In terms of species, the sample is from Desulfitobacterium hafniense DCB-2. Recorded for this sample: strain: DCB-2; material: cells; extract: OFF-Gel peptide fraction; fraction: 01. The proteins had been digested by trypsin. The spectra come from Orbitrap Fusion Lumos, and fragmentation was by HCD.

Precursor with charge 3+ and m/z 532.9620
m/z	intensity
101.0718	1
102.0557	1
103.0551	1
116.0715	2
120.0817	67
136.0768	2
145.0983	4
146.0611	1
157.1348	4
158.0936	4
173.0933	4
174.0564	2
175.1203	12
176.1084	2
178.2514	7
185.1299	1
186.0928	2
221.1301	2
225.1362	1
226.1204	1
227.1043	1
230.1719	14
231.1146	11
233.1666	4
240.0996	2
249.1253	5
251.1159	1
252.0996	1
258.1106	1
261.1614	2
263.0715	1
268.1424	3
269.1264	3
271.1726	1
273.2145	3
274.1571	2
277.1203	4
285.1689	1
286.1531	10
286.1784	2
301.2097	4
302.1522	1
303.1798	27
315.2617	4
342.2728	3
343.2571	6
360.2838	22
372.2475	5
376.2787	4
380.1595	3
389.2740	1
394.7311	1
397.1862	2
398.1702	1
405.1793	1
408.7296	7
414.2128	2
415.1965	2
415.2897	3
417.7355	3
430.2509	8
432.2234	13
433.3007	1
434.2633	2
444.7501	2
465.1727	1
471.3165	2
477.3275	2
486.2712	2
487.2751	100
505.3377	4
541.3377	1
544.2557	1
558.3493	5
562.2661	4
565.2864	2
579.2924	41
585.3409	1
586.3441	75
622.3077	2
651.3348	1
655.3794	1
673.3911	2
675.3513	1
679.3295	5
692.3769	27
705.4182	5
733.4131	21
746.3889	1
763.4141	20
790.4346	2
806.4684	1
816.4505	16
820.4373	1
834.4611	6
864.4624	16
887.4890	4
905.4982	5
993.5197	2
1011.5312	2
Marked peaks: Imm-Q = 101.0718; Imm-E = 102.0557; Imm-F = 120.0817; internal TA-CO = 145.0983; internal AL-CO = 157.1348; y(1)-NH3 = 158.0936; internal TA = 173.0933; y(1) = 175.1203; internal AL = 185.1299; internal FT-CO = 221.1301; tag ion = 230.1719; internal FT-H2O = 231.1146; internal LF-CO = 233.1666; internal EQ-H2O = 240.0996; internal FT = 249.1253; internal EQ = 258.1106; internal LF = 261.1614; a(1) = 273.2145; internal FE = 277.1203; y(2)-H2O = 285.1689; y(2)-NH3 = 286.1531; internal TAL = 286.1784; b(1) = 301.2097; y(2) = 303.1798; b(2) = 372.2475; internal FEQ = 405.1793; y(3)-H2O = 414.2128; y(3)-NH3 = 415.1965; y(3) = 432.2234; b(3) = 487.2751; a(4) = 558.3493; y(4)-NH3 = 562.2661; y(4) = 579.2924; b(4) = 586.3441; y(5)-NH3 = 675.3513; y(5) = 692.3769; a(5) = 705.4182; b(5) = 733.4131; y(6)-NH3 = 746.3889; y(6) = 763.4141; a(6) = 806.4684; b(6)-H2O = 816.4505; b(6) = 834.4611; y(7) = 864.4624; b(7)-H2O = 887.4890; b(7) = 905.4982; y(8)-H2O = 993.5197; y(8) = 1011.5312
Potential peptides:
1. (tmt)-AADVFTALFEQR (firm, 99%)
Modified residues: a TMT 6/10/11-plex tag on the N-terminus
Theoretical neutral mass: 1595.8510 Da
Explained intensity: 80%
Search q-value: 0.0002
Neutral mass: 1595.864 Da